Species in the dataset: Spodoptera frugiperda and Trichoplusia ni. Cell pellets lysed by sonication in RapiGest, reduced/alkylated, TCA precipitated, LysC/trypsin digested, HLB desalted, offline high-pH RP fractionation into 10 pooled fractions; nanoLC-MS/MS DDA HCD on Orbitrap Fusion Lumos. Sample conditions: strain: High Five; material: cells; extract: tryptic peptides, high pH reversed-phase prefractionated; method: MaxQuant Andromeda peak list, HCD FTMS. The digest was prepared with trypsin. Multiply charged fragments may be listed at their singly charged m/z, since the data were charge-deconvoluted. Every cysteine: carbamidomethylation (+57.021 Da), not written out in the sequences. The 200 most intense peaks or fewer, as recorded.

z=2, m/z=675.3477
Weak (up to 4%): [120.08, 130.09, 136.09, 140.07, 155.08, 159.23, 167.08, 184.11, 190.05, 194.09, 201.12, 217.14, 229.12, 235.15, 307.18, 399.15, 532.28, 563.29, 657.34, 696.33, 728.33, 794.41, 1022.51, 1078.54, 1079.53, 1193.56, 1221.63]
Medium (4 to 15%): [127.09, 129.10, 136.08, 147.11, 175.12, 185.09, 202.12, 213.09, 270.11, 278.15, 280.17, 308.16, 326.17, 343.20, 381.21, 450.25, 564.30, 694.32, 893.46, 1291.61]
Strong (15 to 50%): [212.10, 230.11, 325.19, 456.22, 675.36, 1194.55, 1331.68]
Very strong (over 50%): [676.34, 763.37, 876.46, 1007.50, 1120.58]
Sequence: QTIMLSPEFQR, 99%
Modified residues: none; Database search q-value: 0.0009; Source protein: Cytoplasmic dynein 1 intermediate chain isoform X1 (LOC113501446, A0A7E5WDY2); Residues: 248-258; Neutral mass: 1348.681 Da
Ions assigned:
ion	m/z
y1	175.12
y3	450.25
y6	763.37
y7	876.46
y8	1007.50
y9	1120.58
y10	1221.63
b2	230.11
b3	343.20
b2-H2O	212.10
b2-NH3	213.09
b3-H2O	325.19
b3-NH3	326.17
a2	202.12
SP-H2O internal	167.08
SP internal	185.09
LS internal	201.12
immonium F	120.08